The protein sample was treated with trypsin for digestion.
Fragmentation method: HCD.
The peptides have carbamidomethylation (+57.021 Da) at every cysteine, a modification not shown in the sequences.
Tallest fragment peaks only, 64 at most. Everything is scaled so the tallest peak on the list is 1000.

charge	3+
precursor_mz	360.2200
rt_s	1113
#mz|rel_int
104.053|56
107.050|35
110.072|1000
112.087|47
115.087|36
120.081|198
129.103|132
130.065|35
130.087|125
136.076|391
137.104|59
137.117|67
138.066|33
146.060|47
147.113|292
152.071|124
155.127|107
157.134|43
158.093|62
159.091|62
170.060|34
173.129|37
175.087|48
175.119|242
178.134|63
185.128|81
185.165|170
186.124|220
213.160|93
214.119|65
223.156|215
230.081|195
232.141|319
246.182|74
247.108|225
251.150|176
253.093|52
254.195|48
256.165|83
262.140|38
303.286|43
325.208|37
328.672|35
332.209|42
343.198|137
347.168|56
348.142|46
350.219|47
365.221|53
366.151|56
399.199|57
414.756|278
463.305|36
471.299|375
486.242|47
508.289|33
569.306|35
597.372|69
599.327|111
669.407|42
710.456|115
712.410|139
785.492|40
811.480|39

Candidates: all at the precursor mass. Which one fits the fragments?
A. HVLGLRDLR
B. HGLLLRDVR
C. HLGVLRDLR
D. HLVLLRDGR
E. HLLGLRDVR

D.

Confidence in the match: secure
Interpreted peaks:
H immonium: 110.072
R-17 immonium: 112.087
y1-17: 158.093
y1: 175.119
internal LV-28: 185.165
internal LV: 213.160
a2: 223.156
y2: 232.141
b2: 251.150
b3-18: 332.209
y3: 347.168
b3: 350.219
y6(2+): 365.221
y7(2+): 414.756
b4: 463.305
y8(2+): 471.299
y4-17: 486.242
y5-17: 599.327
y6-17: 712.410
y7-17: 811.480